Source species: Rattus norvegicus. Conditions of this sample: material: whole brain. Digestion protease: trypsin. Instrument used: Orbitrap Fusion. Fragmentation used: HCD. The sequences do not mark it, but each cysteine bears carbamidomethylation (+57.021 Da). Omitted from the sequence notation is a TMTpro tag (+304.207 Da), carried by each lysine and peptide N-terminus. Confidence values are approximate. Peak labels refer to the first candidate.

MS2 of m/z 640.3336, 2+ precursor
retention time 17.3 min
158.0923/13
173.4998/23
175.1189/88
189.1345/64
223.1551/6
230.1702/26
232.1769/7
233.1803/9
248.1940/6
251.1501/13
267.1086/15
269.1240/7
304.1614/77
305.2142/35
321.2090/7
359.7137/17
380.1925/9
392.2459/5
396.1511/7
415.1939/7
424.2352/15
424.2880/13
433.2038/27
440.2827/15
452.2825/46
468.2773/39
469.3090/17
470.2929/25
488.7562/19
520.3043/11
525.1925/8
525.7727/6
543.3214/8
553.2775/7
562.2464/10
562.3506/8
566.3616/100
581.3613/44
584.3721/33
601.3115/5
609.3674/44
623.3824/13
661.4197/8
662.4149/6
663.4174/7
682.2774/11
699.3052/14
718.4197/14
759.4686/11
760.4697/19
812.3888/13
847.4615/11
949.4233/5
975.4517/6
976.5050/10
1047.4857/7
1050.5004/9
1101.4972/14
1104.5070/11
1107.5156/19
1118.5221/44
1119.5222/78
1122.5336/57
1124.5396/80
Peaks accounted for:
175.1189 y1
304.1614 y2
581.3613 b2
468.2773 b1
305.2142 intact tag
433.2038 y3
488.7562 b5^2
424.2352 b4^2
440.2827 a1
718.4197 b3
699.3052 y5
158.0923 y1-17
812.3888 y6
682.2774 y5-17
847.4615 b4
976.5050 b5
562.2464 y4
380.1925 LHE internal
525.1925 HEEE internal
415.1939 y3-18
553.2775 b6^2
396.1511 HEE internal
Best match: YLHEEER
Posterior probability: 0.99
Next best: none found
Modified residues: only the fixed ones
Chemical formula: C50[13C]7H87N13[15N]2O18
Theoretical neutral mass: 1278.6529 Da
Error: -0.2 ppm
Share of listed intensity explained: 35%
Cleavages seen: 6 of 6
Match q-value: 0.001
Measured neutral mass: 1278.653 Da